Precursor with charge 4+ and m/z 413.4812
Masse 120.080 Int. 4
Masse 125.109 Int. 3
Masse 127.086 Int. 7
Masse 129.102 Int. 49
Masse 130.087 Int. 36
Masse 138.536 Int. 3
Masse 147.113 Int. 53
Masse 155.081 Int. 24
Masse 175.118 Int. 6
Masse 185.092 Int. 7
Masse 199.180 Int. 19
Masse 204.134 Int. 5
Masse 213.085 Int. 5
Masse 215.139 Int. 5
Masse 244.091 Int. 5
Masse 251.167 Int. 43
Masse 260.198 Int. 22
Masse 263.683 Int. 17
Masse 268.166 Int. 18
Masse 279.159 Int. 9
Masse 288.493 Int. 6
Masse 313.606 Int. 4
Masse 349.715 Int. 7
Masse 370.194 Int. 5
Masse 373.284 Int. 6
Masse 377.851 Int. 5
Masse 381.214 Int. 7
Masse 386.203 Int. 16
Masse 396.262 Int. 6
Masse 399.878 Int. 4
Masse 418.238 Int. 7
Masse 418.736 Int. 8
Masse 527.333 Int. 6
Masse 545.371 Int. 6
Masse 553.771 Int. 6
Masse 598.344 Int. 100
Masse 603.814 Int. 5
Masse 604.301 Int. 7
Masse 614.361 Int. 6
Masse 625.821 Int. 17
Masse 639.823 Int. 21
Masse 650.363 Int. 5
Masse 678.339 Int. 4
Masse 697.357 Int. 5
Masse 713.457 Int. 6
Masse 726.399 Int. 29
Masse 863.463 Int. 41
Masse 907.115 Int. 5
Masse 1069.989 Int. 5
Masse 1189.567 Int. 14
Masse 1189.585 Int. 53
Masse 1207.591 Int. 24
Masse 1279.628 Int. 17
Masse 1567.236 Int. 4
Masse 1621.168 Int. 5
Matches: {"RGLRN[Deamidated]QHENTALLK": "75%", "RGLR[Deamidated]NQHENTALLK": "15%", "RGLRNQ[Deamidated]HENTALLK": "5%"}
Neutral mass: 1649.896 Da
Fragment assignments (best match):
147.113 y1
260.198 y2
373.284 y3
545.371 y5
598.344 b5
726.399 b6
863.463 b7
288.493 b7(3+)
553.771 b9(2+)
1207.591 b10
604.301 b10(2+)
639.823 b11(2+)
129.102 y1-18
130.087 y1-17
1189.585 b10-18
244.091 int. N[Deamidated]Q

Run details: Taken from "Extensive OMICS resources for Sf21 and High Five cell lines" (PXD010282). Organisms in this study: Spodoptera frugiperda and Trichoplusia ni. Recorded for this sample: strain: High Five; material: cells; extract: tryptic peptides, high pH reversed-phase prefractionated; method: MaxQuant Andromeda peak list, HCD FTMS. Proteins were cut into peptides with trypsin. Processing: isotope clusters collapsed and converted to charge 1; other peaks left as measured.